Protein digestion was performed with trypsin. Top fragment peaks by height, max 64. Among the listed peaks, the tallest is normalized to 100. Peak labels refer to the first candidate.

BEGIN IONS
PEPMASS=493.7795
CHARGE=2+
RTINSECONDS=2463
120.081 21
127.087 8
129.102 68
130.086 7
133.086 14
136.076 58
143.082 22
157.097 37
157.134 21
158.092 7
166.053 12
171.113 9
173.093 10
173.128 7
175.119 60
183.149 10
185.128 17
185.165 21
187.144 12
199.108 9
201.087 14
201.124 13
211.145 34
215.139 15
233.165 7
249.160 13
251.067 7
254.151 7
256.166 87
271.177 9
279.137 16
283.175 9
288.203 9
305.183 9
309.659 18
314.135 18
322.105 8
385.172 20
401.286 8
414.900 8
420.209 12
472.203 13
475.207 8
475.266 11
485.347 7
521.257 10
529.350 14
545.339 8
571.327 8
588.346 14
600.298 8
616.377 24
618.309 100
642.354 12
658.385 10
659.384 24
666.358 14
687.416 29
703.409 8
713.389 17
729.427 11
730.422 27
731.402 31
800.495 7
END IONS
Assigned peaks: {"y(3)+": 305.18, "y(4)+": 420.21, "y(5)+": 521.26, "y(6)+": 618.31, "y(6)++": 309.66, "b(2)+": 157.10, "b(3)+": 256.17, "y(1)-NH3+": 130.09, "y(6)-H2O+": 600.30, "y(7)-H2O+": 713.39, "a(2)+": 129.10, "int. PTD": 314.14, "int. PTDA": 385.17, "int. PTDAS": 472.20}
Putative peptide: GVVLPTDASK
Posterior probability: 0.99
Chemical formula: C43H75N11O15
Calculated monoisotopic mass: 985.5444 Da
Bonds covered: 6 of 9
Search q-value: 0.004